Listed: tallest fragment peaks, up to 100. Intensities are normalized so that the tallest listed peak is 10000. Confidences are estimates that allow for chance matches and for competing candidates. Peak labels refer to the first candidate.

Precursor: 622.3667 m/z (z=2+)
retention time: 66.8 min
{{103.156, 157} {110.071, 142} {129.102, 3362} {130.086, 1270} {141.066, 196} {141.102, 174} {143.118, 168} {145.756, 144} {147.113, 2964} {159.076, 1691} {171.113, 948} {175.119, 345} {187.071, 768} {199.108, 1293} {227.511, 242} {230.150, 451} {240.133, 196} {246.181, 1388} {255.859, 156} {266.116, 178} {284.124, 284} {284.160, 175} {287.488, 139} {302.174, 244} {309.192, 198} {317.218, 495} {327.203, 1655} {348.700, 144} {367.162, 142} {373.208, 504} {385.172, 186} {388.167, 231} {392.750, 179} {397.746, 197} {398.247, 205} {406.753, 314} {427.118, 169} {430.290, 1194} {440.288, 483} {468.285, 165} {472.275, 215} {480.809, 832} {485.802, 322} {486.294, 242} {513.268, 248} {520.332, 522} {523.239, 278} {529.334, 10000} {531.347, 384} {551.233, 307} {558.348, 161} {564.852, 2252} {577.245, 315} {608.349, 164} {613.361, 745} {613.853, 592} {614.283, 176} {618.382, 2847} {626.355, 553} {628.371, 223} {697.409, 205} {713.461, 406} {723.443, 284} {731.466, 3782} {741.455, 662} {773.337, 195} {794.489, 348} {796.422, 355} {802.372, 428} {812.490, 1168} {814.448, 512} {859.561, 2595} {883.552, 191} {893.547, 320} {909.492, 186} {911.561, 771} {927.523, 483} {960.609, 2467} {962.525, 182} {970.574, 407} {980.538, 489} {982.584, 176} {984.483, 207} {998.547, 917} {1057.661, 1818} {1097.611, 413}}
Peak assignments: 147.113 y1 | 246.181 y2 | 317.218 y3 | 531.347 y5 | 618.382 y6 | 731.466 y7 | 859.561 y8 | 960.609 y9 | 480.809 y9++ | 1057.661 y10 | 529.334 y10++ | 564.852 y11++ | 187.071 b2 | 284.124 b3 | 385.172 b4 | 513.268 b5 | 626.355 b6 | 927.523 b9 | 998.547 b10 | 1097.611 b11 | 129.102 y1-H2O | 130.086 y1-NH3 | 713.461 y7-H2O | 520.332 y10-H2O++ | 266.116 b3-H2O | 367.162 b4-H2O | 796.422 b8-H2O | 980.538 b10-H2O | 159.076 a2 | 613.361 prec-H2O++ | 613.853 prec-NH3++ | 143.118 int. AV-CO | 171.113 int. AV | 199.108 int. PT | 230.150 int. TK | 284.160 int. IST-H2O | 302.174 int. IST | 309.192 int. PTK-H2O | 327.203 int. PTK | 373.208 int. STLA | 440.288 int. PTKI | 628.371 int. PTKIST
ID: DAPTKISTLAVK, 99%
Calculated monoisotopic mass: 1242.7184 Da
Mass error: +0.4 ppm
Backbone bonds with an ion: 10 of 11
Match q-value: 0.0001
Precursor neutral mass: 1242.719 Da

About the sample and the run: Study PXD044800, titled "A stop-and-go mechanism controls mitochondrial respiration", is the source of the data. Species of origin: Saccharomyces cerevisiae. Recorded for this sample: material: mitochondria. Protease: trypsin. Instrument for these spectra: Orbitrap Exploris 480.